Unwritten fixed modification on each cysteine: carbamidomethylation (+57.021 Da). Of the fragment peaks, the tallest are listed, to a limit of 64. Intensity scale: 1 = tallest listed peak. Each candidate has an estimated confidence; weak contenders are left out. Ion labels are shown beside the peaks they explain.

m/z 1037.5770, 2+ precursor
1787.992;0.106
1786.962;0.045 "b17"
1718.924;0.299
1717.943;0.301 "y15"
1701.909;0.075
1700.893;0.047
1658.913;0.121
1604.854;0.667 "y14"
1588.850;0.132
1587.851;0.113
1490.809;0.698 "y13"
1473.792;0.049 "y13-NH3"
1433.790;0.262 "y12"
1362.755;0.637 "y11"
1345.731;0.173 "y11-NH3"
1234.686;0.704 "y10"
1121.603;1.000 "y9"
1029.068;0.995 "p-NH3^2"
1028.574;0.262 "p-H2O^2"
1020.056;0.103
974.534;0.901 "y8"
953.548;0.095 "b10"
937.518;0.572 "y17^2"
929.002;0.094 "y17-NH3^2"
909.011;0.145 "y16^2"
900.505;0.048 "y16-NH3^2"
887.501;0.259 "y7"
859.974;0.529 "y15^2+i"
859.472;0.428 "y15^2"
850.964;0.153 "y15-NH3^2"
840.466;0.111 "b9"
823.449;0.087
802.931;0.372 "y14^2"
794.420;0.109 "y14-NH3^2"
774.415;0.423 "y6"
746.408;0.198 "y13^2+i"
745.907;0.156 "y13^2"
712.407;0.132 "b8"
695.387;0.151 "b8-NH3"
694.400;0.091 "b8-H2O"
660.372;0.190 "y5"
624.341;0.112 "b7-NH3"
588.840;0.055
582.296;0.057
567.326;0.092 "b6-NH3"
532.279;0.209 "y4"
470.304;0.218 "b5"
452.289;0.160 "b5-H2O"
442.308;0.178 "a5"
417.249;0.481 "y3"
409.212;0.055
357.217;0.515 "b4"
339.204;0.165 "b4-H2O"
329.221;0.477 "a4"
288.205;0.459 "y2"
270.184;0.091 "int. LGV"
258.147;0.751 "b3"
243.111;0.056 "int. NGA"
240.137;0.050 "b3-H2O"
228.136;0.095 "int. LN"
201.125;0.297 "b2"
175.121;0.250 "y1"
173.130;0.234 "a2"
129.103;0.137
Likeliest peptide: SLGVLNGAQLFSLNKDELR
Assignment confidence: near certain
Modified residues: none; Theoretical neutral mass: 2073.1219 Da; Share of listed intensity explained: 92%; Bonds covered: 17 of 18; From protein: Epidermal growth factor receptor kinase substrate 8 (EPS8, Q12929); Organism: Homo sapiens; Precursor neutral mass: 2073.139 Da

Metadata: This sample is of Homo sapiens origin. Fragmented using HCD.